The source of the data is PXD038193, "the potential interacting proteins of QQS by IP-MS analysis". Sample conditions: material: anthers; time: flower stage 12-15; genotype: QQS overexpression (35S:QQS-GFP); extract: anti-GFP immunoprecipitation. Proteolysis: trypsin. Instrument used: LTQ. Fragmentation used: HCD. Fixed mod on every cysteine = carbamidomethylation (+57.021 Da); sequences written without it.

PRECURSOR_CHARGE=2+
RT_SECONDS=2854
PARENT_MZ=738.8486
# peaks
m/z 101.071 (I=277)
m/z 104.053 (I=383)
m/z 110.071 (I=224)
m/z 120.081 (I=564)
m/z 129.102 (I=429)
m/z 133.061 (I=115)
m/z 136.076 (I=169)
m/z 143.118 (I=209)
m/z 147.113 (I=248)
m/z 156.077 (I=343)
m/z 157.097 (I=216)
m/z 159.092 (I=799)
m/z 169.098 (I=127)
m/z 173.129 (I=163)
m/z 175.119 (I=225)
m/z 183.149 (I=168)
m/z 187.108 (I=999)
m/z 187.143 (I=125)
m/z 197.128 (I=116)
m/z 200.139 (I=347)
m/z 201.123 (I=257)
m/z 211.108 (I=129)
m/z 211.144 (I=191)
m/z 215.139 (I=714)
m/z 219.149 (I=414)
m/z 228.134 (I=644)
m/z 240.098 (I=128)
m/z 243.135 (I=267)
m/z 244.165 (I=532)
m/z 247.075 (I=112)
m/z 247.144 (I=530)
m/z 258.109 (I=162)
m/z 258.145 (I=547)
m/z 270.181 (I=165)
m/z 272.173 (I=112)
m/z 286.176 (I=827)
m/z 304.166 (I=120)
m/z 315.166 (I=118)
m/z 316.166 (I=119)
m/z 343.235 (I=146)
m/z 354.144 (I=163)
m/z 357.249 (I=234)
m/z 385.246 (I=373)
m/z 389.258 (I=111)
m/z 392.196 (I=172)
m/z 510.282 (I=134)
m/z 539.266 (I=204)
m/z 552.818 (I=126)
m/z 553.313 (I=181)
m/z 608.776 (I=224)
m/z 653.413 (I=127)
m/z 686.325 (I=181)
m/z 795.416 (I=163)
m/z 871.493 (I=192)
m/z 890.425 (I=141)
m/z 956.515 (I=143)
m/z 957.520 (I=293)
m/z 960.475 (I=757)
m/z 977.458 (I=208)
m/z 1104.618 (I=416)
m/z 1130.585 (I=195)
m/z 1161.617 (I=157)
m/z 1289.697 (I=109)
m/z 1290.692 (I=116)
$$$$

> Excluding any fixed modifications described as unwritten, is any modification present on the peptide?
No, none.

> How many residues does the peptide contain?
Number of residues: 12.

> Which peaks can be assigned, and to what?
147.113 [y1 +K], 392.196 [y3 +NM], 539.266 [y4 +F], 890.425 [y7 +GFF], 977.458 [y8 +S], 243.135 [b2 +LE], 129.102 [y1-H2O], 608.776 [y10-H2O++], 215.139 [a2], 101.071 [imm(Q)], 104.053 [imm(M)], 120.081 [imm(F)]

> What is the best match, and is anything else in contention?
LEQESGFFFNMK
Estimated probability: 0.99
Close rivals: nothing close

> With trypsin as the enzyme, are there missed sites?
No missed cleavages.

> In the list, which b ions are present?
b2.